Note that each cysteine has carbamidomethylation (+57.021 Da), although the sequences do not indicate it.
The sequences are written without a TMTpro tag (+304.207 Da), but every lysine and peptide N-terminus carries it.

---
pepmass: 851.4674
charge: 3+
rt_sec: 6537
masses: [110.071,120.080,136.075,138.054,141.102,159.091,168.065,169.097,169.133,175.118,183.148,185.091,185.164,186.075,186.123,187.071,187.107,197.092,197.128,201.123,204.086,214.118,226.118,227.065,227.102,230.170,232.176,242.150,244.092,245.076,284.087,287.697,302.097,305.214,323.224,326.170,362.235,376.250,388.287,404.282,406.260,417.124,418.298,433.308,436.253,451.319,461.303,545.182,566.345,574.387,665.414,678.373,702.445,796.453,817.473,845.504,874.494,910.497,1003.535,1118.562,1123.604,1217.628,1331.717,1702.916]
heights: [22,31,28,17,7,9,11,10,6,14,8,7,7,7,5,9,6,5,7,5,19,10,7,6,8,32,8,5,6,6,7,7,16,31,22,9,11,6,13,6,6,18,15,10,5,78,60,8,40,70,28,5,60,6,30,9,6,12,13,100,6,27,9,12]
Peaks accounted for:
451.319 y1
566.345 y2
665.414 y3
796.453 y4
910.497 y5
1123.604 y7
362.235 b1
461.303 b2
574.387 b3
702.445 b4
817.473 b5
874.494 b6
1003.535 b7
1118.562 b8
1217.628 b9
433.308 a2
186.123 VN-CO internal
187.071 GE internal
214.118 VN internal
227.065 ED-H2O internal
242.150 LQ internal
244.092 QD internal
245.076 ED internal
284.087 DGE-H2O internal
302.097 DGE internal
417.124 DGED internal
305.214 tag ion
Putative peptide: GVLQDGEDVLVNVNMVDK - almost certain
Molecular formula: C98[13C]14H188N24[15N]4O36S
Calculated mass: 2551.3813 Da
Backbone bonds with an ion: 15 of 17
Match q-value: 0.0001
Protein match: U4/U6.U5 tri-snRNP-associated protein 1 (Sart1, Q9Z315)
Taxon: Mus musculus
Neutral mass: 2551.380 Da
Order not shown by the fragments: L10-V11, N12-V13

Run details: The sample is from Mus musculus. The study asks whether the phosphatases Phlpp1 and Phlpp2 regulate endochondral ossification and how their loss changes chondrocyte signaling. Chondrocytes from wild type, Phlpp1-/-, Phlpp2-/- and Phlpp1/2 double knockout mice were profiled by TMTpro-multiplexed total and phospho-proteomics, alongside transcriptomics. The digestion used trypsin. Which instrument? Orbitrap Fusion Lumos.